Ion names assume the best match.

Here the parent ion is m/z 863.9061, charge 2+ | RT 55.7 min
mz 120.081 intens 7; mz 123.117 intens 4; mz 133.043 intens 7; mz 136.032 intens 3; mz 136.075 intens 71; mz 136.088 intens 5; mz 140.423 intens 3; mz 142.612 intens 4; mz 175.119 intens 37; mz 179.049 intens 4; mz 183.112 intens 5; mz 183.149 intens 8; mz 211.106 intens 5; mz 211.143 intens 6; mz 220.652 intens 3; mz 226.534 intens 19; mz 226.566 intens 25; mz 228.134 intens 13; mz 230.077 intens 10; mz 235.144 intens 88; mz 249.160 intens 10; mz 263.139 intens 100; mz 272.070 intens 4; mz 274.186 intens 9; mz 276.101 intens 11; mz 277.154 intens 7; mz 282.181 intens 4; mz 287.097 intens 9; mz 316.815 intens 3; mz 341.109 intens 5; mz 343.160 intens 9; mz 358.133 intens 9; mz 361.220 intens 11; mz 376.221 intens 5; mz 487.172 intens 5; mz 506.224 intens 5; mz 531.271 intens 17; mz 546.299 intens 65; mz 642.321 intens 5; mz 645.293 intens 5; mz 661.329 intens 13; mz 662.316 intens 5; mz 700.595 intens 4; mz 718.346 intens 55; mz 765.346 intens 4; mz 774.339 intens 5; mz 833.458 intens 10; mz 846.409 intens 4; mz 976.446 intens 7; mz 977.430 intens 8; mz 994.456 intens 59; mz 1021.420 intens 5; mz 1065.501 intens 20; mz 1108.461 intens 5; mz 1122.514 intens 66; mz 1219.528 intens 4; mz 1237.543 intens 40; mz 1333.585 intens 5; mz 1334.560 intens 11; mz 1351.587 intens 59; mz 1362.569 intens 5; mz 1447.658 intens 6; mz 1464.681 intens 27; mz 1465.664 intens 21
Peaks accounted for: 263.139 [b2+], 235.144 [a2+], 136.075 [Imm-Y], 1122.514 [y11+], 546.299 [y5+], 1351.587 [y13+], 994.456 [y9+], 718.346 [y7+], 1237.543 [y12+], 175.119 [y1+], 1464.681 [y14+], 1065.501 [y10+], 228.134 [internal LN], 661.329 [y6+], 1334.560 [y13-NH3+], 361.220 [y3+], 230.077 [internal ND], 249.160 [internal YL-CO], 287.097 [internal NDG], 343.160 [internal LND], 274.186 [y2+], 358.133 [internal NDGA], 977.430 [y9-NH3+], 277.154 [internal YL], 120.081 [Imm-F], 976.446 [y9-H2O+], 1447.658 [y14-NH3+], 1333.585 [y13-H2O+], 506.224 [internal YLND], 645.293 [b6-NH3+], 376.221 [b3+], 662.316 [b6+], 1219.528 [y12-H2O+]
Matches:
#1 VYLNDGAEFGDGQSVR - 99%
Mods: none
Theoretical neutral mass: 1725.7958 Da
Intensity explained: 80%
Bonds covered: 12 of 15
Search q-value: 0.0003
Protein: cysteine-S-conjugate beta-lyase (CBS1_09430, A0AAE5XCT8)
Taxon: Fervidobacterium changbaicum
Observed mass: 1725.798 Da
Residues whose order the peaks leave open: V1-Y2, E8-F9, G12-Q13

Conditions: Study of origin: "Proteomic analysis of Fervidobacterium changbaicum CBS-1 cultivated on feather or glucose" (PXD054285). Source species: Fervidobacterium changbaicum. Sample conditions: strain: CBS-1; genome: CP026721. Proteins were cut into peptides with trypsin. Instrument | Orbitrap Exploris 480.